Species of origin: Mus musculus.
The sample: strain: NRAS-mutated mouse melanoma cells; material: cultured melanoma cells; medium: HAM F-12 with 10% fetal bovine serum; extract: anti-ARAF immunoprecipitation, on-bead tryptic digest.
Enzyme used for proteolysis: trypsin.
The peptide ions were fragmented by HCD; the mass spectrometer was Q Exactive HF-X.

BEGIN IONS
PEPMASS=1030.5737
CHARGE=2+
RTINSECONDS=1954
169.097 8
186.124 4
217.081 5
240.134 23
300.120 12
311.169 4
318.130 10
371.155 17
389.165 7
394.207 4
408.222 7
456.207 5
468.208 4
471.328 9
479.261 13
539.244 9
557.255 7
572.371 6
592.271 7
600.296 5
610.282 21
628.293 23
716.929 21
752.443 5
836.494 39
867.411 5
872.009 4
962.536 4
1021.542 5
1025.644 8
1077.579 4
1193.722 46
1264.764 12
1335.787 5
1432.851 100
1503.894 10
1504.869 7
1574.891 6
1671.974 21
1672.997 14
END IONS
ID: SETAPAAPAAPAPVEKTPVKK
Conf.: confident, 99%
Mods: none
Error: +0.7 ppm
Bond coverage: 11 of 20
Source protein: Histone H1.3 (H1-3, P43277)
Position in protein: 2-22
Taxon: Mus musculus
Order not fixed by the main ion series: S1-E2, P5-A6, P11-A12, P13-K16, P18-K21
Peak annotations: 169.10 = int AP | 217.08 = b2 | 240.13 = int APA | 300.12 = b3-H2O | 311.17 = int APAA | 318.13 = b3 | 371.16 = b4-H2O | 389.17 = b4 | 408.22 = int PAAPA | 468.21 = b5-H2O | 471.33 = y4 | 479.26 = int PAAPAA | 539.24 = b6-H2O | 557.26 = b6 | 572.37 = y5 | 600.30 = a7 | 610.28 = b7-H2O | 628.29 = b7 | 716.93 = y14++ | 752.44 = y15++ | 836.49 = y17++ | 867.41 = b10 | 872.01 = y18++ | 1025.64 = y9 | 1193.72 = y11 | 1264.76 = y12 | 1335.79 = y13 | 1432.85 = y14 | 1503.89 = y15 | 1671.97 = y17